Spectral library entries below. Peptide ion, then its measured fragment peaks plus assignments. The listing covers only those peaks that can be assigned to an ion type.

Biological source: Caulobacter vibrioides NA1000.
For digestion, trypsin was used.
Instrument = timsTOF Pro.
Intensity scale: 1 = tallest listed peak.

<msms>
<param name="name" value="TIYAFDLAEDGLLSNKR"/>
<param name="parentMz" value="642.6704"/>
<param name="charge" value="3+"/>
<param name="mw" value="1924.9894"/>
<x>215.139 229.120 235.106 263.101 300.154 303.213 334.137 360.194 376.189 378.203 382.174 394.243 417.258 447.220 449.238 497.204 504.288 507.278 599.356 617.373 656.845 711.332 730.454 770.460 787.476 884.489 902.502 1014.520 1031.544 1102.584 1215.667 1330.694 1331.688 1459.751 1477.767 1548.802 1693.859 1711.863</x>
<I>0.03 0.03 0.06 0.04 0.03 0.02 0.15 0.03 0.05 0.09 0.06 0.02 0.04 0.08 0.04 0.17 0.21 0.03 0.02 0.21 0.03 0.02 0.06 0.02 0.28 0.02 0.21 0.02 0.36 0.45 0.24 0.24 0.03 0.06 0.42 0.37 0.08 1.00</I>
<annotation>"b2" "int(DL)" "int(YA)" "int(FD)" "int(DLA)" "y2" "int(AFD)" "b3-H2O" "int(FDL)" "b3" "int(YAF)" "y7^2+" "y3" "int(AFDL)" "b4" "int(YAFD)" "y4" "y9-H2O^2+" "y5-H2O" "y5" "y12-H2O^2+" "b6" "y6" "y7-NH3" "y7" "y8-H2O" "y8" "y9-NH3" "y9" "y10" "y11" "y12" "y12 isotope" "y13-H2O" "y13" "y14" "y15-H2O" "y15"</annotation>
</msms>
Estimated confidence: 99%

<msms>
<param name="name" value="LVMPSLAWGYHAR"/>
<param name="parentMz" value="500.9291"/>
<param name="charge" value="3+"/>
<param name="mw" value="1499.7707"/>
<x>273.640 316.132 344.196 366.189 372.165 383.215 386.534 428.229 429.189 528.294 544.232 546.273 586.272 603.299 772.357 789.380 860.421 973.512 1060.530 1157.582</x>
<I>0.05 0.05 0.06 0.06 0.06 0.24 0.08 0.05 0.09 0.08 0.04 0.19 0.24 0.93 0.05 0.66 0.54 0.10 0.52 1.00</I>
<annotation>"y4^2+" "int(MPS)" "b3" "y3-NH3" "int(YHA)" "y3" "y10^3+" "int(LAWG)" "int(GYHA)" "b5" "int(WGYH)" "y4" "y5-NH3" "y5" "y6-NH3" "y6" "y7" "y8" "y9" "y10"</annotation>
</msms>
Estimated confidence: 99%

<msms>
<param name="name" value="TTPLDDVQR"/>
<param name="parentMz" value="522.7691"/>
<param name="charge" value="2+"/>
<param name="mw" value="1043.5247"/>
<x>330.127 402.245 441.196 472.248 499.253 517.271 540.267 615.273 632.297 728.361 745.383 824.428 825.418 842.437 925.475</x>
<I>0.01 0.10 0.05 0.02 0.01 0.13 0.01 0.01 0.38 0.01 0.27 0.02 0.02 1.00 0.02</I>
<annotation>"int(DDV)" "y3" "int(PLDD)" "y8^2+" "y4-H2O" "y4" "int(PLDDV)" "y5-NH3" "y5" "y6-NH3" "y6" "y7-H2O" "y7-NH3" "y7" "y8-H2O"</annotation>
</msms>
Estimated confidence: 99%

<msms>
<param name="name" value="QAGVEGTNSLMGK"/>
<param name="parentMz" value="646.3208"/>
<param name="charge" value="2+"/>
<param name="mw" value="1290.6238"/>
<x>257.121 335.174 338.186 339.164 360.148 448.259 459.726 467.225 535.295 537.766 750.375 789.389 807.401 918.439 936.445 940.443 1035.515 1092.548 1093.543</x>
<I>0.15 0.13 0.09 0.45 0.20 0.11 0.12 0.31 0.18 0.14 0.27 0.09 1.00 0.32 0.93 0.11 0.13 0.24 0.25</I>
<annotation>"b3" "y3" "b4-H2O" "b4-NH3" "int(GTNS)" "y4" "y9-H2O^2+" "b5-H2O" "y5" "y11-H2O^2+" "y7" "y8-H2O" "y8" "y9-H2O" "y9" "b10-NH3" "y10" "y11" "y11 isotope"</annotation>
</msms>
Estimated confidence: 99%